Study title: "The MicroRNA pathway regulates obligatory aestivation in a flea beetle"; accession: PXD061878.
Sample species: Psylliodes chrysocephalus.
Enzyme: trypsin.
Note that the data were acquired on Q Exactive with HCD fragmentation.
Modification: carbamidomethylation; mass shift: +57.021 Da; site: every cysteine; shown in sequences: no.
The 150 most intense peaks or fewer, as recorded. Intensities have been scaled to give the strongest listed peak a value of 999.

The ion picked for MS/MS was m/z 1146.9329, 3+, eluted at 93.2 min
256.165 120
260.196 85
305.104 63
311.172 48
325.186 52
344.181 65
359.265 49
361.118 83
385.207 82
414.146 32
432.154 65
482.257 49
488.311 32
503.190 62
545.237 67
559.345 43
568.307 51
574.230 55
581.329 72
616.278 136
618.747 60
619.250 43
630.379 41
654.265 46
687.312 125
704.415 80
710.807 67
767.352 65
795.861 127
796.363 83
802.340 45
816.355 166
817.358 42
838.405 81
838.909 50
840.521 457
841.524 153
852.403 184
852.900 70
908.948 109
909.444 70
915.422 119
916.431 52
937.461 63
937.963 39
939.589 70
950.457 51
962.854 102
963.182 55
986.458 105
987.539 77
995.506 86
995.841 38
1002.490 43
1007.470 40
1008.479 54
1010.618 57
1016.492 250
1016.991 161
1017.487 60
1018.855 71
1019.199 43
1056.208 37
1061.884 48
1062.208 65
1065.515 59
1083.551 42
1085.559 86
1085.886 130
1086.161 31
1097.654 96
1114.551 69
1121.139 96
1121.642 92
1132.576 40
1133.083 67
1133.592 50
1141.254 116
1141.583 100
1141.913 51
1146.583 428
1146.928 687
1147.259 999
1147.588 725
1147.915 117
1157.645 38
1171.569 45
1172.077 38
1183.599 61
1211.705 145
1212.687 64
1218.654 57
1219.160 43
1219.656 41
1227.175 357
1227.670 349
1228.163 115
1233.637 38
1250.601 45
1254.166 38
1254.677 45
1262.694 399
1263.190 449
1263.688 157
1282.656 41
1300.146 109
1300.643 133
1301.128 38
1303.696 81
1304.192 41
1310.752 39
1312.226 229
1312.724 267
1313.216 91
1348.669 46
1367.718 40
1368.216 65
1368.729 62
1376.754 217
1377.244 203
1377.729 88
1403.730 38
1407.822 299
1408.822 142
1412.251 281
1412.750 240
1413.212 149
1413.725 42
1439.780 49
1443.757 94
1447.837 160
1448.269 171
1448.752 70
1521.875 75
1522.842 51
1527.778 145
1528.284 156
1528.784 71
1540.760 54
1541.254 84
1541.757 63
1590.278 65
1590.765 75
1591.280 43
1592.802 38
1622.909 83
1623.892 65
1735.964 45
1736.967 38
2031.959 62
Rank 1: ALAECAAEVAPDALIGIITNPVNSAVPIAAEVLK and a calcium ion in place of two protons (+37.947 Da), position not fixed by the fragments (confidence 0.90)
Protein: Malate dehydrogenase, mitochondrial (PSYICH_LOCUS1346, A0A9P0CJV0)
Position in protein: 122-155
Taxon: Psylliodes chrysocephalus
Precursor neutral mass: 3437.777 Da
Matched peaks: 256.165 is b3 | 260.196 is y2 | 311.172 is internal NPV | 359.265 is y3 | 361.118 is internal AEC | 385.207 is b4 | 432.154 is internal AECA | 482.257 is internal PIAAE | 488.311 is y4 | 545.237 is b5 | 559.345 is y5 | 568.307 is internal PVNSAV | 581.329 is internal PIAAEV | 616.278 is b6 | 630.379 is y6 | 687.312 is b7 | 704.415 is y14++ | 816.355 is b8 | 817.358 is b8 M+1 | 840.521 is y8 | 841.524 is y8 M+1 | 915.422 is b9 | 916.431 is b9 M+1 | 939.589 is y9 | 986.458 is b10 | 1010.618 is y10 | 1061.884 is y31+++ | 1065.515 is b11-H2O | 1085.559 is y32+++ | 1085.886 is y32+++ M+1 | 1097.654 is y11 | 1141.254 is precursor-NH3+++ | 1141.583 is precursor-NH3+++ M+1 | 1141.913 is precursor-NH3+++ M+2 | 1146.928 is precursor+++ | 1147.259 is precursor+++ M+1 | 1147.588 is precursor+++ M+2 | 1147.915 is precursor+++ M+3 | 1211.705 is y12 | 1218.654 is y24-NH3++ | 1219.160 is y24-NH3++ M+1 | 1219.656 is y24-NH3++ M+2 | 1227.175 is y24++ | 1227.670 is y24++ M+1 | 1228.163 is y24++ M+2 | 1254.166 is y25-NH3++ | 1254.677 is y25-NH3++ M+1 | 1262.694 is y25++ | 1263.190 is y25++ M+1 | 1263.688 is y25++ M+2 | 1303.696 is y26-NH3++ | 1304.192 is y26-NH3++ M+1 | 1310.752 is y13 | 1312.226 is y26++ | 1312.724 is y26++ M+1 | 1313.216 is y26++ M+2 | 1367.718 is y27-H2O++ | 1368.216 is y27-H2O++ M+1 | 1368.729 is y27-H2O++ M+2 | 1376.754 is y27++ | 1403.730 is y28-NH3++ | 1407.822 is y14 | 1408.822 is y14 M+1 | 1412.251 is y28++ | 1412.750 is y28++ M+1 | 1521.875 is y15 | 1527.778 is y30++ | 1528.284 is y30++ M+1 | 1528.784 is y30++ M+2 | 1622.909 is y16 | 1735.964 is y17 | 1736.967 is y17 M+1 | 2031.959 is b20